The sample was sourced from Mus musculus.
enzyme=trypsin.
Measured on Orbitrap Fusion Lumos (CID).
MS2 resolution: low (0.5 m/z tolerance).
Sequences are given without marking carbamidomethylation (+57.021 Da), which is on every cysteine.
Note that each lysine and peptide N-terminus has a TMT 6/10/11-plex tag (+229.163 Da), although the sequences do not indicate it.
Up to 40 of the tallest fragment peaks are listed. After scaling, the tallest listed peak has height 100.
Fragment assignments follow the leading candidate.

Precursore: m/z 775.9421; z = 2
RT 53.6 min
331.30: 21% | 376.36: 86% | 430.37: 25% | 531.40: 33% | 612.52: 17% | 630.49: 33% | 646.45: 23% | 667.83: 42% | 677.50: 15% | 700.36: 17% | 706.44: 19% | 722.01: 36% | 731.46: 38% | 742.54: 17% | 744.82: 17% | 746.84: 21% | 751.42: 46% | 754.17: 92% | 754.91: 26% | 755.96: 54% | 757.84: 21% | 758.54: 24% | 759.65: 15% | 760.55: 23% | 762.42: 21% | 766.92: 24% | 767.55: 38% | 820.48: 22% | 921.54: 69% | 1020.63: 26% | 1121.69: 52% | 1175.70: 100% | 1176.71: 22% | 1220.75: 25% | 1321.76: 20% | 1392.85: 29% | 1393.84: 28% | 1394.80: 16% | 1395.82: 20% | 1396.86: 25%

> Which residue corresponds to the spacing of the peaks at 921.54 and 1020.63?
The two peaks differ by 99.09; this matches valine (V), residue mass 99.07.

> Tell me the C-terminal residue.
Lysine, i.e. K.

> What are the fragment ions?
{"y(1)+ +K": 376.36, "y(4)+ +NTD": 706.44, "y(5)+ +N": 820.48, "y(6)+ +T": 921.54, "y(7)+ +V": 1020.63, "y(8)+ +T": 1121.69, "y(9)+ +V": 1220.75, "b(1)+ +T": 331.30, "b(2)+ +V": 430.37, "b(3)+ +T": 531.40, "b(4)+ +V": 630.49, "b(5)+ +T": 731.46, "b(9)+": 1175.70, "b(4)-H2O+": 612.52, "precursor-H2O++": 766.92, "b(9)+ M+1": 1176.71}

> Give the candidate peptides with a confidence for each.
* TVTVTNNTDK, probability 0.99

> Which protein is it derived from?
S-arrestin (Sag, P20443), residues 224 to 233.

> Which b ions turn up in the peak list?
b1, b2, b3, b4, b5 and b9.